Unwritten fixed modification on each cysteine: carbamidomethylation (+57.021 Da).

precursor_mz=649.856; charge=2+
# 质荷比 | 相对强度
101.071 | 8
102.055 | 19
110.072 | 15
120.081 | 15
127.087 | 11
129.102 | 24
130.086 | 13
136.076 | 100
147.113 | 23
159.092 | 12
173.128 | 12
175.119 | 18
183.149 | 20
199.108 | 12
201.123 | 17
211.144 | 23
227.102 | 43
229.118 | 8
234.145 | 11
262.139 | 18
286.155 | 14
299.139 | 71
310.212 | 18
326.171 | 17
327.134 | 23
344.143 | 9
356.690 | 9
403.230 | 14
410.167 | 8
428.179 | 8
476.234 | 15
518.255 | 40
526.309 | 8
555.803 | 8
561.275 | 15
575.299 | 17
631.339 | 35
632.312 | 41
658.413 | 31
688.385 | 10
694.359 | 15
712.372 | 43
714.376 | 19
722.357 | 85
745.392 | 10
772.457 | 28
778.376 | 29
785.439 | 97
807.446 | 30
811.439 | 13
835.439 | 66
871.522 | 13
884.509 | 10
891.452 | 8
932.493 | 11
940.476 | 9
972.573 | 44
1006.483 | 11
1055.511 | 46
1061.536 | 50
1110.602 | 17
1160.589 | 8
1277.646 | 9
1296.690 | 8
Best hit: YYTVNPLTISK [very strong, 99%]
Monoisotopic mass: 1297.6918 Da
Share of listed intensity explained: 26%
Source protein: Matrin 3-like 1.2 isoform X1 (matr3l1.2, A0AC58H6E7)
Residues: 495-505
Neutral mass: 1297.697 Da
Order not fixed by the main ion series: P6-I9
What each peak is:
ion	m/z
y1-H2O	129.102
y1-NH3	130.086
imm Y	136.076
y1	147.113
y2	234.145
a2	299.139
b2	327.134
b3-H2O	410.167
b3	428.179
y6	658.413
y7	772.457
y8	871.522
y9	972.573

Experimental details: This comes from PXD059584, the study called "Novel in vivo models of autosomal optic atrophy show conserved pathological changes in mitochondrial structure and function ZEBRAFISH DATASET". The specimen is from Danio rerio. Recorded for this sample: material: larval heads. The proteins had been digested by trypsin. The experiment used Q Exactive as its mass spectrometer. These are deconvoluted peaks, so an ion of higher charge, the precursor included, can appear at its 1+ m/z.